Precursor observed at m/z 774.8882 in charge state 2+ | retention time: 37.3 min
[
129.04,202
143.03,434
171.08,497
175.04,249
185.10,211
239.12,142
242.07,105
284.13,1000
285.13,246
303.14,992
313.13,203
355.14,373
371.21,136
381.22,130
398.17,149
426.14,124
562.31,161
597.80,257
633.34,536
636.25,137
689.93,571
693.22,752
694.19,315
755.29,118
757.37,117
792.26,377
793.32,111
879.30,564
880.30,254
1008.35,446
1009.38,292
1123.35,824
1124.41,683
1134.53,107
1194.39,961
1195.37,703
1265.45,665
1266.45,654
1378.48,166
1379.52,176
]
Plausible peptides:
#1 GILAADESVGSMDKR [99%]
Chemical formula: C63H109N19O24S; Theoretical neutral mass: 1547.7614 Da; Error: +0.3 ppm; Bond coverage: 11 of 14; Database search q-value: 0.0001; Measured neutral mass: 1547.762 Da
Ion assignments:
[
129.04,202 = none
143.03,434 = a2
171.08,497 = b2
175.04,249 = y1
185.10,211 = none
239.12,142 = none
242.07,105 = none
284.13,1000 = b3
285.13,246 = none
303.14,992 = y2
313.13,203 = none
355.14,373 = b4
371.21,136 = none
381.22,130 = none
398.17,149 = a5
426.14,124 = b5
562.31,161 = y10++
597.80,257 = y11++
633.34,536 = y12++
636.25,137 = y5
689.93,571 = y13++
693.22,752 = y6
694.19,315 = y6 13C
755.29,118 = none
757.37,117 = b8
792.26,377 = y7
793.32,111 = y7 13C
879.30,564 = y8
880.30,254 = y8 13C
1008.35,446 = y9
1009.38,292 = y9 13C
1123.35,824 = y10
1124.41,683 = y10 13C
1134.53,107 = none
1194.39,961 = y11
1195.37,703 = y11 13C
1265.45,665 = y12
1266.45,654 = y12 13C
1378.48,166 = y13
1379.52,176 = y13 13C
]

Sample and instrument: Source species: Xenopus laevis. Conditions of this sample: material: egg extract; extract: biotinylated H3.3 N-terminal tail peptide pull-down, streptavidin beads. Proteins were subjected to digestion with trypsin. Mass spectrometer Orbitrap Fusion, fragmentation HCD. Low-resolution MS/MS; allow 0.5 m/z on fragment masses.